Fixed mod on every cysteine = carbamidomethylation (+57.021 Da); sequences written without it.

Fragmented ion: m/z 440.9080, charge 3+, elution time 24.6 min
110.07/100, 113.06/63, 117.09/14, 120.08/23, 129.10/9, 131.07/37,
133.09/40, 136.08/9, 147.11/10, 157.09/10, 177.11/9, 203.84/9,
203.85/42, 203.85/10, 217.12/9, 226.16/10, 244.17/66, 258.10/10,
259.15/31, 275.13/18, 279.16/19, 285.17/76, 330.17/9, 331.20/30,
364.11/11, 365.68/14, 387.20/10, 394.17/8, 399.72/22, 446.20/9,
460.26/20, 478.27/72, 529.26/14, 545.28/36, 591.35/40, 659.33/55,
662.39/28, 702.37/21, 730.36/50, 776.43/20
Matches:
1. RQPYNAIFSPK - secure, 99%
Mods: none; Chemical formula: C61H93N17O16; Theoretical neutral mass: 1319.6986 Da; Matched intensity: 56%; Protein: DNA endonuclease RBBP8 (RBBP8, Q99708); Location: 881-891; Taxon: Homo sapiens; Neutral mass: 1319.702 Da
Fragment assignments: 147.11 -> y1; 244.17 -> y2; 331.20 -> y3; 478.27 -> y4; 591.35 -> y5; 662.39 -> y6; 776.43 -> y7; 285.17 -> b2; 545.28 -> b4; 659.33 -> b5; 330.17 -> b5²⁺; 730.36 -> b6; 365.68 -> b6²⁺; 129.10 -> y1-H2O; 226.16 -> y2-H2O; 460.26 -> y4-H2O; 702.37 -> a6; 446.20 -> int(PYNA); 120.08 -> immonium F; 136.08 -> immonium Y

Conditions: Sample organism: Homo sapiens. The sample: strain: U2OS; material: cells; method: Q Exactive HF; fraction: F6. Digest: trypsin. Precursors were fragmented using HCD.